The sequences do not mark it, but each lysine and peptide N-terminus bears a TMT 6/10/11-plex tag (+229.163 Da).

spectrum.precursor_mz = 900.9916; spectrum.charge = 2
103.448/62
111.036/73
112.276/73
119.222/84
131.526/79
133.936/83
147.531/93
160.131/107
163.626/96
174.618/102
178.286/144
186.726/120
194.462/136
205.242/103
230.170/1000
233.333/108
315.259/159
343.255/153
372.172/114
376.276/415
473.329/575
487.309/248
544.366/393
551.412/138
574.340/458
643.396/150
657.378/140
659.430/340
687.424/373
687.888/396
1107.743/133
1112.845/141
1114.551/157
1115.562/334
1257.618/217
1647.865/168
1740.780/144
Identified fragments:
ion	m/z
y(1) +K	376.276
y(2) +P	473.329
y(3) +A	544.366
y(8)	1114.551
b(1) +I	343.255
b(3) +GS	487.309
b(4) +S	574.340
b(5) +L	687.424
b(10)	1257.618
a(1)	315.259
a(5)	659.430
cleaved tag	230.170
Interpretation: IGSSLPQDDDAPK
Conf.: confident
Modifications: only the fixed ones
Theoretical neutral mass: 1799.9671 Da
Taxon: Canis lupus
Measured neutral mass: 1799.969 Da
Residues the ladder does not order: G2-S3, P6-D10

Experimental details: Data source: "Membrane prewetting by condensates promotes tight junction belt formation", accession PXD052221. The sample is from Canis lupus familiaris. The sample: strain: MDCK-II. Digest: trypsin. What were the spectra measured on? Orbitrap Fusion Lumos.